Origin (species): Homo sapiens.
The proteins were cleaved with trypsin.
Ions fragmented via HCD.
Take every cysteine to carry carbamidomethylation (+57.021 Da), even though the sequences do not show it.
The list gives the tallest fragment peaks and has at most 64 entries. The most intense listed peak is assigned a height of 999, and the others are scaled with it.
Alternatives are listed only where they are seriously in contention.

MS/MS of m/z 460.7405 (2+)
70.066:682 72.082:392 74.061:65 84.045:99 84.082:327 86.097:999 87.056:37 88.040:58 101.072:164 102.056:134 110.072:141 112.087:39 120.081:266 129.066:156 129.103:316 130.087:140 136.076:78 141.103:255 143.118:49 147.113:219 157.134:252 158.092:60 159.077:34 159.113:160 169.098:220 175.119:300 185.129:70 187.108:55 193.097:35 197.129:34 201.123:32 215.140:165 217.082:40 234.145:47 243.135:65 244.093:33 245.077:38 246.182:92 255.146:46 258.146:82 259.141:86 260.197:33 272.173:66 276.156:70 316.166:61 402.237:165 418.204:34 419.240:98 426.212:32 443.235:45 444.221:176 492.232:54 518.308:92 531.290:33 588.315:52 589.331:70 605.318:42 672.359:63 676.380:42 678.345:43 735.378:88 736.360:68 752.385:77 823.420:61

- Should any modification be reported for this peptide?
  No modifications to list.

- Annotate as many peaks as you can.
  m/z 70.066: imm(P)
m/z 84.045: imm(E-H2O)
m/z 84.082: imm(K-NH3)
m/z 86.097: imm(L/I)
m/z 102.056: imm(E)
m/z 120.081: imm(F)
m/z 129.103: y1-H2O
m/z 130.087: y1-NH3
m/z 141.103: a2
m/z 147.113: y1
m/z 169.098: b2
m/z 258.146: y2-H2O
m/z 276.156: y2
m/z 316.166: b3
m/z 492.232: y4
m/z 605.318: y5
m/z 752.385: y6
m/z 823.420: y7

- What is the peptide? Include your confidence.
  PAFLSEEK [0.99]

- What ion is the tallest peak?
  At m/z 86.097: imm(L/I), corresponding to the immonium ion of leucine or isoleucine.